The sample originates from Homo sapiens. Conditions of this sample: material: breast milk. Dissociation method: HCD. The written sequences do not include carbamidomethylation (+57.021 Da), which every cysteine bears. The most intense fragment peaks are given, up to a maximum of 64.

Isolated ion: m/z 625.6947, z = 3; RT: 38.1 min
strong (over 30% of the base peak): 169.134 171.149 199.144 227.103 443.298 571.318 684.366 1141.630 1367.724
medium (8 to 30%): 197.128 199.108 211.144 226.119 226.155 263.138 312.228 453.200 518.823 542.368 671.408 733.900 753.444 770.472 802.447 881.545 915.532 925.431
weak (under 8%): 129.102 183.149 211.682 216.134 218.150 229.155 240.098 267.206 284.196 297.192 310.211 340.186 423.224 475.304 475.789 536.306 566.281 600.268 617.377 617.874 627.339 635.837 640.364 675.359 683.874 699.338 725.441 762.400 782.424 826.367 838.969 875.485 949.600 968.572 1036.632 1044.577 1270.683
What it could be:
1. VVLPVPQ[Deamidated]PEIMEVPKAK (0.99)
Modifications: deamidation on Q7; Monoisotopic mass: 1874.0587 Da; Precursor mass error: +1.9 ppm; Cleavages seen: 13 of 16; Organism: Homo sapiens; Observed mass: 1874.062 Da; Stretches of unproven order: P14-K15, A16-K17
Fragment matches: 218.150: y(2); 443.298: y(4); 542.368: y(5); 671.408: y(6); 802.447: y(7); 915.532: y(8); 1044.577: y(9); 1141.630: y(10); 571.318: y(10)^2+; 1270.683: y(11); 635.837: y(11)^2+; 1367.724: y(12); 684.366: y(12)^2+; 733.900: y(13)^2+; 782.424: y(14)^2+; 838.969: y(15)^2+; 199.144: b(2); 312.228: b(3); 129.102: y(1)-H2O; 675.359: y(12)-H2O^2+; 171.149: a(2); 169.134: int PV-CO; 183.149: int LP-CO; 197.128: int PV; 199.108: int PQ[Deamidated]-CO; 211.144: int LP; 226.155: int PK; 227.103: int PQ[Deamidated]; 297.192: int PKA; 310.211: int VLP; 340.186: int PEI; 423.224: int PVPQ[Deamidated]; 453.200: int PQ[Deamidated]PE; 566.281: int PQ[Deamidated]PEI; 600.268: int PEIME; 699.338: int PEIMEV